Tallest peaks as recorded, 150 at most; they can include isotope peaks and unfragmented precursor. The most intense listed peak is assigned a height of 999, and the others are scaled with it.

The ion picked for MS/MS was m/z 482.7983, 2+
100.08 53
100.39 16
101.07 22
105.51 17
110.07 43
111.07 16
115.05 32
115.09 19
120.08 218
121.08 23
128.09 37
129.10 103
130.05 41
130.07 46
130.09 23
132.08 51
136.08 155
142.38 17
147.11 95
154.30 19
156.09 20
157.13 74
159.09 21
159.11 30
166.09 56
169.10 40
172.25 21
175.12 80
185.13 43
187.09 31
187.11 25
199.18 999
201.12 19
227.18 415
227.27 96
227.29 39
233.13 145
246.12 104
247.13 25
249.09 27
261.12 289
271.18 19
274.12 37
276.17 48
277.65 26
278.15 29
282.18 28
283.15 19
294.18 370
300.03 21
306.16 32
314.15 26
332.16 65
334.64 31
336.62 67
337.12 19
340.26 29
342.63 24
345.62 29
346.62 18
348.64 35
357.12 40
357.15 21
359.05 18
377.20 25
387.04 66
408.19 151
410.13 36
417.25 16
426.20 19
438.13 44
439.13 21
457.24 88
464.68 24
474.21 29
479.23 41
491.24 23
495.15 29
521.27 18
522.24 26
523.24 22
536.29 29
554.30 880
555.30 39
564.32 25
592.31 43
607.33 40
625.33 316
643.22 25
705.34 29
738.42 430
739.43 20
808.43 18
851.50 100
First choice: LLLAPYFK
P(correct): 0.99
Modified residues: none | Monoisotopic mass: 963.5793 Da | Precursor error: +2.8 ppm | Bonds covered: 7 of 7 | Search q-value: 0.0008 | Order taken from the database: none
Explained peaks:
y1	147.11
y2	294.18
y3	457.24
y4	554.30
y4^2+	277.65
y5	625.33
y6	738.42
y7	851.50
b2	227.18
b3	340.26
y1-H2O	129.10
y1-NH3	130.09
y2-H2O	276.17
y4-H2O	536.29
a2	199.18
internal LA-CO	157.13
internal AP	169.10
internal LA	185.13
internal PY-CO	233.13
internal PY	261.12
internal LAP	282.18
internal APY	332.16
internal PYF	408.19
internal APYF	479.23
F immonium	120.08
Y immonium	136.08
F immonium 13C	121.08
y4 13C	555.30

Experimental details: The digest was prepared with trypsin. Fragmentation mode: HCD.